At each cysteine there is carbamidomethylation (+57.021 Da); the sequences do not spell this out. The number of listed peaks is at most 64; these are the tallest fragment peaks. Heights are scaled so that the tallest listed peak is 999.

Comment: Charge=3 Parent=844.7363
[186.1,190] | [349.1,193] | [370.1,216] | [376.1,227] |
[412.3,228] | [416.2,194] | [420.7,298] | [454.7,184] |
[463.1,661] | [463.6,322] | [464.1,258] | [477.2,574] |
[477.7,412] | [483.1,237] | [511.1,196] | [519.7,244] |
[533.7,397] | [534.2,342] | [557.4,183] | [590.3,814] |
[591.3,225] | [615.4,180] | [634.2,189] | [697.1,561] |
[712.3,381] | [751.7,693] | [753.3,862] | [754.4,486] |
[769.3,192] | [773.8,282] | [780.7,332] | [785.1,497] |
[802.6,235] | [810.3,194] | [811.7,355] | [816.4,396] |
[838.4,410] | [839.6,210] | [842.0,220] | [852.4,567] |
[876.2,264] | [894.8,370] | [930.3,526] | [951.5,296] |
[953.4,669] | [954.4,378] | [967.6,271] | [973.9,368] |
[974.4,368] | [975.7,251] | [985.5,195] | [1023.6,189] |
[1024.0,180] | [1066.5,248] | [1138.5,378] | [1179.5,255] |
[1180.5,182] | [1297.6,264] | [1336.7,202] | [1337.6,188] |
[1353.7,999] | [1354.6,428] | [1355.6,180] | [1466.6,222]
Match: LDGGKDDDHLIGGTGNDVYTINSR, probability 0.90
Mods: none | Elemental formula: C105H166N32O41 | Monoisotopic mass: 2531.1888 Da | Mass error: -0.7 ppm | Matched intensity: 39% | Species: Trichodesmium erythraeum | Order taken from the database: L1-D6, G12-T14, G15-D17, T20-I21, N22-R24
Ions assigned: 1353.7 is y13, 753.3 is y6, 590.3 is y5, 953.4 is b9, 477.2 is b9²⁺, 852.4 is y7, 754.4 is y6+i, 1354.6 is y13+i, 533.7 is b10²⁺, 816.4 is b8, 1138.5 is y10, 954.4 is b9+i, 973.9 is y18²⁺, 1179.5 is b11 or b23²⁺, 1066.5 is b10, 376.1 is y3, 591.3 is y5+i, 1466.6 is y14

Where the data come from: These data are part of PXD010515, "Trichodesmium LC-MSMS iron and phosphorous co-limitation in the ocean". The sample was taken from Trichodesmium erythraeum IMS101. Experimental condition: strain: IMS101. Enzymatic digestion was performed using trypsin. The mass spectrometer was Orbitrap Fusion. Fragment masses are of low resolution, good to about 0.5 m/z.